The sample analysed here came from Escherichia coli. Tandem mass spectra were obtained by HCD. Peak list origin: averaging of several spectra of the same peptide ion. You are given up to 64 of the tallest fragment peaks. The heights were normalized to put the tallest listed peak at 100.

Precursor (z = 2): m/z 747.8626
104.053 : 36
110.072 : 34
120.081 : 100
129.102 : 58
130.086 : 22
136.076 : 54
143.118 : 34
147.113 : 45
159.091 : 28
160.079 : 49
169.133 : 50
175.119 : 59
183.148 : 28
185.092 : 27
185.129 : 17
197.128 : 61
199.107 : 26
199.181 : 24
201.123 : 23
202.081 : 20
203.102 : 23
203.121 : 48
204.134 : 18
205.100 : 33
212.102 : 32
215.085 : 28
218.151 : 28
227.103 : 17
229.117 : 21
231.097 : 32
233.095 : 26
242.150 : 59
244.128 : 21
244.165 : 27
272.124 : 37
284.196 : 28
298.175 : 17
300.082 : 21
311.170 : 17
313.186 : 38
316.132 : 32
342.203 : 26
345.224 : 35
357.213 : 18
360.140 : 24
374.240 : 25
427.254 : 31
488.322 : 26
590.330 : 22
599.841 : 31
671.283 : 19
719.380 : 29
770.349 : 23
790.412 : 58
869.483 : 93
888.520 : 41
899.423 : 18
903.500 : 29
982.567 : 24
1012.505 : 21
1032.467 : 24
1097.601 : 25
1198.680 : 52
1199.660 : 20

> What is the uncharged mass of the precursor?
Applying (m/z − 1.00728) × 2 yields 1493.711 Da.

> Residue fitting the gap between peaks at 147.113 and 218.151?
Observed 71.038, residue mass 71.037, matched to alanine (A).

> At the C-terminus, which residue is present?
Lysine (K)

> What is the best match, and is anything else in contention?
MTTEELAECLGVAK - very high

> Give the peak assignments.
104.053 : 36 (immonium M)
110.072 : 34 (unassigned)
120.081 : 100 (unassigned)
129.102 : 58 (y1-H2O)
130.086 : 22 (y1-NH3)
136.076 : 54 (unassigned)
143.118 : 34 (unassigned)
147.113 : 45 (y1)
159.091 : 28 (unassigned)
160.079 : 49 (unassigned)
169.133 : 50 (unassigned)
175.119 : 59 (unassigned)
183.148 : 28 (unassigned)
185.092 : 27 (unassigned)
185.129 : 17 (unassigned)
197.128 : 61 (unassigned)
199.107 : 26 (unassigned)
199.181 : 24 (unassigned)
201.123 : 23 (y2-NH3)
202.081 : 20 (unassigned)
203.102 : 23 (unassigned)
203.121 : 48 (unassigned)
204.134 : 18 (unassigned)
205.100 : 33 (a2)
212.102 : 32 (unassigned)
215.085 : 28 (b2-H2O)
218.151 : 28 (y2)
227.103 : 17 (unassigned)
229.117 : 21 (unassigned)
231.097 : 32 (unassigned)
233.095 : 26 (b2)
242.150 : 59 (unassigned)
244.128 : 21 (unassigned)
244.165 : 27 (unassigned)
272.124 : 37 (unassigned)
284.196 : 28 (unassigned)
298.175 : 17 (unassigned)
300.082 : 21 (unassigned)
311.170 : 17 (unassigned)
313.186 : 38 (unassigned)
316.132 : 32 (b3-H2O)
342.203 : 26 (unassigned)
345.224 : 35 (unassigned)
357.213 : 18 (y4-NH3)
360.140 : 24 (internal TEE)
374.240 : 25 (y4)
427.254 : 31 (unassigned)
488.322 : 26 (unassigned)
590.330 : 22 (y6)
599.841 : 31 (unassigned)
671.283 : 19 (unassigned)
719.380 : 29 (y7)
770.349 : 23 (unassigned)
790.412 : 58 (y8)
869.483 : 93 (unassigned)
888.520 : 41 (unassigned)
899.423 : 18 (unassigned)
903.500 : 29 (y9)
982.567 : 24 (unassigned)
1012.505 : 21 (unassigned)
1032.467 : 24 (unassigned)
1097.601 : 25 (unassigned)
1198.680 : 52 (unassigned)
1199.660 : 20 (unassigned)

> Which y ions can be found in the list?
y1, y2, y4, y6, y7, y8 and y9.

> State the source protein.
Uncharacterized protein YfeD (yfeD, P27238), residues 8 to 21.